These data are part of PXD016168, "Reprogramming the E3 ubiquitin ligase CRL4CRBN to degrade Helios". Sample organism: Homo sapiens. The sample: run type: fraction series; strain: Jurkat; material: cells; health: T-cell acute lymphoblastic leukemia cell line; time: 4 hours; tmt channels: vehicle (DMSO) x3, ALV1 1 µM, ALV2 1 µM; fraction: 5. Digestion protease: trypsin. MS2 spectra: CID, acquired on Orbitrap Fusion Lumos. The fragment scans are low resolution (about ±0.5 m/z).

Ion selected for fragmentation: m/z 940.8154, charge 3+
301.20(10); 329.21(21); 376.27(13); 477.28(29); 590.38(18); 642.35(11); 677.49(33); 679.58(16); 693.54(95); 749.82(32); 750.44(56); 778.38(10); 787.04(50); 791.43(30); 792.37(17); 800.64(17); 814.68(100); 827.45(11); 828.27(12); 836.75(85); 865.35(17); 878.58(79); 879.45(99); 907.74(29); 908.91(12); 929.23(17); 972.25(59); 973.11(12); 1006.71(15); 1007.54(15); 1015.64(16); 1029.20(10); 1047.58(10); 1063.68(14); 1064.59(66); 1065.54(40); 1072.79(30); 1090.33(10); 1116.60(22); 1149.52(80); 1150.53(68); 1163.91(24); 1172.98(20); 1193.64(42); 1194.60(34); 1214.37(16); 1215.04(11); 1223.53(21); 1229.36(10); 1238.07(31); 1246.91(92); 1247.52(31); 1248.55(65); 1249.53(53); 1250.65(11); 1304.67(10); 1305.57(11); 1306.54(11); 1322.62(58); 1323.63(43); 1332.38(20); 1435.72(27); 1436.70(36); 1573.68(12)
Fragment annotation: 376.27 = y1 +K[TMT6plex], 477.28 = y2 +T, 590.38 = y3 +L, 677.49 = y4 +S, 791.43 = y5 +N, 878.58 = y6 +S, 1064.59 = y8 +GE, 1193.64 = y9 +E, 1322.62 = y10 +E, 1435.72 = y11 +L, 787.04 = y12 2+ +H, 836.75 = y13 2+ +V, 1090.33 = y18 2+, 1246.91 = y21 2+ +PSE, 329.21 = b1 +[TMT6plex]-V, 642.35 = b4 +PSE, 800.64 = b6 +AS, 1149.52 = b9 +FSD, 1248.55 = b10 +V, 693.54 = b11 2+ +H, 749.82 = b12 2+ +L, 814.68 = b13 2+ +E, 907.74 = b15 2+ +EG, 972.25 = b16 2+ +E, 1015.64 = b17 2+ +S, 1072.79 = b18 2+ +N, 1172.98 = b20 2+ +SL, 1223.53 = b21 2+ +T, 1047.58 = y8-NH3, 1304.67 = y10-H2O, 1305.57 = y10-NH3, 827.45 = y13-H2O 2+, 1063.68 = b18-H2O 2+, 1214.37 = b21-H2O 2+, 301.20 = a1, 792.37 = y5 isotope, 1065.54 = y8 isotope, 1150.53 = b9 isotope, 1194.60 = y9 isotope, 1249.53 = b10 isotope, 1306.54 = y10-NH3 isotope, 1323.63 = y10 isotope
Match: [TMT6plex]-VPSEASFSDVHLEEGESNSLTK[TMT6plex] (confidence 99%)
Molecular formula: C116[13C]8H196N28[15N]2O44 | Precursor error: +0.5 ppm | Cleavages seen: 16 of 21 | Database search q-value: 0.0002 | Protein: Conserved oligomeric Golgi complex subunit 3 (COG3, Q96JB2) | Location: 509-530 | Species: Homo sapiens | Precursor neutral mass: 2819.424 Da